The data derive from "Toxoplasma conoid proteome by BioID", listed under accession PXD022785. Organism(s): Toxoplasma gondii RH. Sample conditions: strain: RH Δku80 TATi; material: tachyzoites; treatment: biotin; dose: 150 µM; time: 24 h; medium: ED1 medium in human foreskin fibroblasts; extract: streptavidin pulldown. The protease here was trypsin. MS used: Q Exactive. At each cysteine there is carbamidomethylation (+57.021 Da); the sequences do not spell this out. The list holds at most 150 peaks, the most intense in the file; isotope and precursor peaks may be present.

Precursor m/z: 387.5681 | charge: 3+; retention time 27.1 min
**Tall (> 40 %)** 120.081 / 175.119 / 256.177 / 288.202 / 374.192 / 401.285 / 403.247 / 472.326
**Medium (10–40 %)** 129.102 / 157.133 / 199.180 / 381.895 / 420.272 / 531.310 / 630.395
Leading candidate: RVFQGTALLR
Assignment confidence: near certain
Alternatives: none
Modified residues: none
Elemental formula: C52H89N17O13
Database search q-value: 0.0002
From protein: 40S ribosomal protein S9, putative (BN1205_003310, B9PQU8)
Observed mass: 1159.682 Da
Fragment annotation:
120.08 → b2-NH3++
175.12 → y1+
256.18 → b2+
288.20 → y2+
381.90 → precursor-NH3+++
401.29 → y3+
403.25 → b3+
472.33 → y4+
531.31 → b4+
630.40 → y6+